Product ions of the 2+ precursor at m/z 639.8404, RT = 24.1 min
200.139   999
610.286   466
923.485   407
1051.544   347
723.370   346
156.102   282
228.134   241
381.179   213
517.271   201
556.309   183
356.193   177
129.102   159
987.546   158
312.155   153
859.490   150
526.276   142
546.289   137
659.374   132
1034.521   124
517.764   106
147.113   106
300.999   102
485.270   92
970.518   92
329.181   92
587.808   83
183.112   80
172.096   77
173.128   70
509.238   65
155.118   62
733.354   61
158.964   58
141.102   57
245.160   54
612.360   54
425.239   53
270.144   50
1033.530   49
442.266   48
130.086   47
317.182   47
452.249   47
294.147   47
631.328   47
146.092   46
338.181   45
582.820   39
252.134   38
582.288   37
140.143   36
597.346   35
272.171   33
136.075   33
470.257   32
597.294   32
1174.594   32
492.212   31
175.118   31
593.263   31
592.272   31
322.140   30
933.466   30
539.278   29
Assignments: 147.113 (y1+ +K), 294.147 (y2+ +M(+15.99)), 381.179 (y3+ +S), 509.238 (y4+ +Q), 610.286 (y5+ +T), 723.370 (y6+ +I), 923.485 (y7+ +K(+72.02)), 1051.544 (y8+ +Q), 526.276 (y8++), 582.820 (y9++ +I), 228.134 (b2+ +NI), 356.193 (b3+ +Q), 556.309 (b4+ +K(+72.02)), 129.102 (y1-H2O+), 130.086 (y1-NH3+), 317.182 (y3-CH4SO+), 492.212 (y4-NH3+), 546.289 (y5-CH4SO+), 592.272 (y5-H2O+), 593.263 (y5-NH3+), 659.374 (y6-CH4SO+), 859.490 (y7-CH4SO+), 987.546 (y8-CH4SO+), 1033.530 (y8-H2O+), 1034.521 (y8-NH3+), 517.271 (y8-H2O++), 517.764 (y8-NH3++), 338.181 (b3-H2O+), 539.278 (b4-NH3+), 200.139 (a2+), 631.328 (p-NH3++), 329.181 (internal QK(+72.02)), 442.266 (internal IQK(+72.02))
Top hit: NIQK(+72.02)ITQSM(+15.99)K
How sure: 0.90
PTMs: lactylation on K4 and oxidation on M9 | Monoisotopic mass: 1277.6649 Da | Residues the ladder does not order: none

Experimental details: Biological source: Frankliniella sp. BIOUG14947-G11. Sample details: material: whole insect; extract: anti-lactyllysine immunoaffinity enrichment. The digesting enzyme was trypsin. Instrument used: Q Exactive HF. Fragmentation used: HCD.